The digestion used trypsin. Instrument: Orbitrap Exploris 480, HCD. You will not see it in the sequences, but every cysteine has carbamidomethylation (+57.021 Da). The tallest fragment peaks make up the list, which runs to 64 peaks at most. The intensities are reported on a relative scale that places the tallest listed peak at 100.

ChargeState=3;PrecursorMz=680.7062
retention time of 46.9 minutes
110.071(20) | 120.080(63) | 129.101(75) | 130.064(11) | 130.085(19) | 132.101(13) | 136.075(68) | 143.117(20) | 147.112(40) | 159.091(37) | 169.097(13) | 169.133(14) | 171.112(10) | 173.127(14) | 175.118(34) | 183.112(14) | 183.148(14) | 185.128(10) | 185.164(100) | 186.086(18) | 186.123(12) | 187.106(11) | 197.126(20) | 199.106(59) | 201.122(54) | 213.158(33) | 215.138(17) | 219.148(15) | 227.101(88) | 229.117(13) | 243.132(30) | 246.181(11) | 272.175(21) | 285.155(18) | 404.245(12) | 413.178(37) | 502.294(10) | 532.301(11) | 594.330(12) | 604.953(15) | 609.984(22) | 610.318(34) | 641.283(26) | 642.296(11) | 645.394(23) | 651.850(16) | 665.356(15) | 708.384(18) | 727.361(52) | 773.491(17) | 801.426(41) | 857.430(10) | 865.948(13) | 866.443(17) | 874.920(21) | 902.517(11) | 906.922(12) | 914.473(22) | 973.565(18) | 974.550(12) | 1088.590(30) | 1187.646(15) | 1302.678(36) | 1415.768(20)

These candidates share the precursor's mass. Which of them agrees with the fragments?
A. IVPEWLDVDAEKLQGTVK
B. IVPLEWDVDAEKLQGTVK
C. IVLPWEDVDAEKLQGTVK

A, that is, IVPEWLDVDAEKLQGTVK.

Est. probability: 0.99
Ions assigned:
  185.16 a2
  129.10 y1-H2O
  801.43 y14++
  147.11 y1
  413.18 PEW internal
  159.09 imm(W)
  1302.68 y12
  610.32 y16+++ isotope
  213.16 b2
  1088.59 y10
  645.39 y6
  609.98 y16+++
  914.47 y16++
  1415.77 y13
  130.09 y1-NH3
  708.38 y13++
  973.57 y9
  866.44 y15++ isotope
  773.49 y7
  651.85 y12++
  1187.65 y11
  865.95 y15++
  404.25 y4
  594.33 y11++
  902.52 y8
  532.30 y5
  246.18 y2
  857.43 y15-NH3++